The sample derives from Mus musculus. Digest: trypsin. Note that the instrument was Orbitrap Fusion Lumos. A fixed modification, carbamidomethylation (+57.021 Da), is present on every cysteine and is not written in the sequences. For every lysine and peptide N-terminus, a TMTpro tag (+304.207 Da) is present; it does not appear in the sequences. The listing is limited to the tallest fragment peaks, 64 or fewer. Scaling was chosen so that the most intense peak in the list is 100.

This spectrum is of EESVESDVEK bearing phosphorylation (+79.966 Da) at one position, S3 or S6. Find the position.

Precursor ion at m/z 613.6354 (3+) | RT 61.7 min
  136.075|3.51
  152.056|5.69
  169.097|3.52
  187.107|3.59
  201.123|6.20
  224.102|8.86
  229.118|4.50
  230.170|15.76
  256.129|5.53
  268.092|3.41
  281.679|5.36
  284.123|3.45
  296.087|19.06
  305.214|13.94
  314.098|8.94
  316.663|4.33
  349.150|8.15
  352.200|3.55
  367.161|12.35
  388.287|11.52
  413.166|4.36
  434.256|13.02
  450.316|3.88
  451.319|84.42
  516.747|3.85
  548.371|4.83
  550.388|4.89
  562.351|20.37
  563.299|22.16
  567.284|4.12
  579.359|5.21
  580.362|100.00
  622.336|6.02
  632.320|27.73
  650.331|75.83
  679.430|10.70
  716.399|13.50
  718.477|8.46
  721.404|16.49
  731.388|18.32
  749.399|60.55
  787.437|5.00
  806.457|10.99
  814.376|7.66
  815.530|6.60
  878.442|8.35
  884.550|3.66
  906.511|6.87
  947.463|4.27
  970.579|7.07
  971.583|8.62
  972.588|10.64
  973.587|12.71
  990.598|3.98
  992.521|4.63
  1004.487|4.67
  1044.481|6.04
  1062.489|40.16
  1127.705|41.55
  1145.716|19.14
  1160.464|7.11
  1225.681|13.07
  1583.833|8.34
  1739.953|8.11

The site is S6: EESVES[Phospho]DVEK. The ion evidence from b3 at 650.331, b4 at 749.399 and b5 at 878.442 matches a modified S6 and not a modification on S3.

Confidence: 0.99
What each peak is:
580.362	y2
451.319	y1
650.331	b3
749.399	b4
1062.489	b7-H3PO4
632.320	b3-H2O
563.299	b2
562.351	y2-H2O
731.388	b4-H2O
721.404	a4
305.214	whole tag
434.256	b1
679.430	y3
878.442	b5
1160.464	b7
201.123	internal VE-CO
622.336	a3
281.679	y2-H2O++
992.521	y6-H3PO4
229.118	internal VE
947.463	b6-H3PO4
187.107	internal SV
169.097	internal SV-H2O